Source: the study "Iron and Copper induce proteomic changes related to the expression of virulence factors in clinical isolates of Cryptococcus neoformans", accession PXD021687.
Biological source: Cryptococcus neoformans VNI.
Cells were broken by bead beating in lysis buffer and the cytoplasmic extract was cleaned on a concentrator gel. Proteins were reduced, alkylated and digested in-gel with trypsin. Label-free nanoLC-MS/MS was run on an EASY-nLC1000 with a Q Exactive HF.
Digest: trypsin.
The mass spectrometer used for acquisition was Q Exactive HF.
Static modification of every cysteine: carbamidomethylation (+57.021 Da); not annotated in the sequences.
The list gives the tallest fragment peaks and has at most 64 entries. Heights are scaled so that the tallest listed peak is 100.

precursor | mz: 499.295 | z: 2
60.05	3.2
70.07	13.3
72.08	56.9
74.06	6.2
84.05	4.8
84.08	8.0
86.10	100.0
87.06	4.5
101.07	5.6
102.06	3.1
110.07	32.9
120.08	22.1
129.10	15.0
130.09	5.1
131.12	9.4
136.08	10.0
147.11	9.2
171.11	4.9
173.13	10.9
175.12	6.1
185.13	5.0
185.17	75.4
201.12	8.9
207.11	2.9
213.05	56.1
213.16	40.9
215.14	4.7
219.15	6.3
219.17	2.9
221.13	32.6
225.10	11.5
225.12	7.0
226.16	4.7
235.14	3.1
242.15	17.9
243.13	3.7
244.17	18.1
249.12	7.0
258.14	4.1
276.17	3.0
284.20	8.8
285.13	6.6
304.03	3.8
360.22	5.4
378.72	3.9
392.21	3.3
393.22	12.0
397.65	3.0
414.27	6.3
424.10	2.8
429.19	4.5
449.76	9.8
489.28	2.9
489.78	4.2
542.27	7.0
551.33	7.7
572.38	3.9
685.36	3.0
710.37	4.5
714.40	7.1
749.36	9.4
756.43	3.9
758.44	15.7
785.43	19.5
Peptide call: VLAYHGLPK (confidence 0.99)
PTMs: none
Chemical formula: C48H76N12O11
Protein's organism: Cryptococcus neoformans
Precursor neutral mass: 996.575 Da
Stretches of unproven order: G6-L7
Peak assignments: 70.07 is immonium P, 72.08 is immonium V, 84.08 is immonium K-NH3, 86.10 is immonium L/I, 110.07 is immonium H, 129.10 is y1-H2O, 130.09 is y1-NH3, 136.08 is immonium Y, 147.11 is y1, 171.11 is internal GL, 185.13 is internal LA, 185.17 is a2, 213.16 is b2, 226.16 is y2-H2O, 244.17 is y2, 276.17 is y5++, 284.20 is b3, 393.22 is y7++, 414.27 is y4, 429.19 is internal AYHG, 449.76 is y8++, 551.33 is y5, 714.40 is y6, 785.43 is y7